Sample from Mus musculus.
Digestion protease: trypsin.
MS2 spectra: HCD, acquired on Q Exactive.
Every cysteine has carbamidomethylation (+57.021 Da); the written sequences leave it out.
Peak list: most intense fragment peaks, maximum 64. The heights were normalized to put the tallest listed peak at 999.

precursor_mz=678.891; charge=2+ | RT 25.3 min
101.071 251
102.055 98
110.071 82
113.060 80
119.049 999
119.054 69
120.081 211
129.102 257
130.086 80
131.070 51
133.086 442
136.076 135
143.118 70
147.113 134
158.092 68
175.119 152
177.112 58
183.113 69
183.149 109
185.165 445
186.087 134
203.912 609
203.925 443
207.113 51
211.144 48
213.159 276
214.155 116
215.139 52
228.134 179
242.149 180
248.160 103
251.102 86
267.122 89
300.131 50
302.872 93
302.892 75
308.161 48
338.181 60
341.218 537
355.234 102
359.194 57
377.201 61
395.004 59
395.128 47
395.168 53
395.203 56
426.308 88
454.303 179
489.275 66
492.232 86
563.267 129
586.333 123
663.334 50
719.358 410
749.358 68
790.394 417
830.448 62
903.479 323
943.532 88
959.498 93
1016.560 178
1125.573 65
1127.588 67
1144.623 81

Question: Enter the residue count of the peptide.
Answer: 13 residues in total.

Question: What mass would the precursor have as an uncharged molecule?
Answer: 1355.767 Da [(m/z − 1.00728) × 2].

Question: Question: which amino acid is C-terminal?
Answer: Lysine, symbol K.

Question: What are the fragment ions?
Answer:
m/z 147.113: y1+
m/z 248.160: y2+
m/z 377.201: y3+
m/z 492.232: y4+
m/z 563.267: y5+
m/z 719.358: y7+
m/z 790.394: y8+
m/z 903.479: y9+
m/z 1016.560: y10+
m/z 1144.623: y11+
m/z 213.159: b2+
m/z 341.218: b3+
m/z 454.303: b4+
m/z 129.102: y1-H2O+
m/z 130.086: y1-NH3+
m/z 359.194: y3-H2O+
m/z 1127.588: y11-NH3+
m/z 185.165: a2+
m/z 426.308: a4+
m/z 228.134: int(AGV)
m/z 242.149: int(LAG)
m/z 355.234: int(QLL)
m/z 101.071: Q immonium

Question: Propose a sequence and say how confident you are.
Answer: IVQLLAGVADQ(+0.98)TK
Reliability: 0.99

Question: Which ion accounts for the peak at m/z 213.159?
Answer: The ion at m/z 213.159 is b2+, corresponding to the first 2 residues (IV), charge 1+.

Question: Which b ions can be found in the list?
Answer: b2, b3 and b4.